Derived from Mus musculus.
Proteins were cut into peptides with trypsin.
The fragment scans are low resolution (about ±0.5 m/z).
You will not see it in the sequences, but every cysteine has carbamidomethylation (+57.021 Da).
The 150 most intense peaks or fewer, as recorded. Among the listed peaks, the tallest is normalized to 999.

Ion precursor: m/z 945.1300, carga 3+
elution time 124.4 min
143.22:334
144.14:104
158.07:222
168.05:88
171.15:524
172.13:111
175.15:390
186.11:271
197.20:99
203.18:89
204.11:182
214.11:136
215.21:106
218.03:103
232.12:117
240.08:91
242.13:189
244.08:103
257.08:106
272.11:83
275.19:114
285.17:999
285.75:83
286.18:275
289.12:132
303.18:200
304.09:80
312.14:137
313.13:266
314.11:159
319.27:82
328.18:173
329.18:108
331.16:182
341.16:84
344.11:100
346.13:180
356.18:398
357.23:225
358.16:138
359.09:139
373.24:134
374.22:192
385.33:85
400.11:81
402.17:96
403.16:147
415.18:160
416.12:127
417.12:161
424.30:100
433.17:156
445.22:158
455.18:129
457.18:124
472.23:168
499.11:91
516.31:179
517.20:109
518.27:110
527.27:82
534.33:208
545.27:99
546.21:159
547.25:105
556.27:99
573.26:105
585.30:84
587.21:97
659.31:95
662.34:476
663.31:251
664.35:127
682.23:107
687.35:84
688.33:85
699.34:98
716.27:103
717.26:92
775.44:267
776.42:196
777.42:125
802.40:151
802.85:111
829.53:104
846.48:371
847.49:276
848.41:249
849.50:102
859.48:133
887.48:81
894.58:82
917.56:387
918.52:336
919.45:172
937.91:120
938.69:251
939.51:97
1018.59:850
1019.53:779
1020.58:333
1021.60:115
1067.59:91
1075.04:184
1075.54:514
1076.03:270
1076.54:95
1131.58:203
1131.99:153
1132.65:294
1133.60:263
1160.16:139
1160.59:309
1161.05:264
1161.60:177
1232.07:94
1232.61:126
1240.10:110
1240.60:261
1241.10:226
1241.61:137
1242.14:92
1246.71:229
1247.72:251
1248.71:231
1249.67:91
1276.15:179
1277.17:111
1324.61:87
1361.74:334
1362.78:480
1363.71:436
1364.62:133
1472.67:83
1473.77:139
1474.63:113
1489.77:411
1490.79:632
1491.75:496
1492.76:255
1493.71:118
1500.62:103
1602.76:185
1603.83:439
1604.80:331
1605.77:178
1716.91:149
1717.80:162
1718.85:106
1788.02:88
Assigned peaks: y1 +R (175.15); y2 +K (303.18); y3 +A (374.22); y4 +C (534.33); y5 +Q (662.34); y6 +I (775.44); y7 +A (846.48); y8 +A (917.56); y9 +T (1018.59); y11 +DI (1246.71); y12 +D (1361.74); y13 +Q (1489.77); y14 +L (1602.76); y14++ (802.40); b2 +AV (171.15); b3 +N (285.17); b4 +A (356.18); b6 +CG (573.26); b14 (1472.67); y1-NH3 (158.07); b6-NH3 (556.27); a2 (143.22); a4 (328.18); a6 (545.27); b5 or y4-H2O (516.31); y5 iso1 (663.31)
Assignment: AVNACGINCSALLQDDITAAIQCAKR, probability 0.99
Modifications: only the fixed ones
Molecular formula: C115H197N37O40S3
Theoretical neutral mass: 2832.3681 Da
Precursor mass error: +0.0 ppm
Explained intensity: 28%
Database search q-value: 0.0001
Species: Mus musculus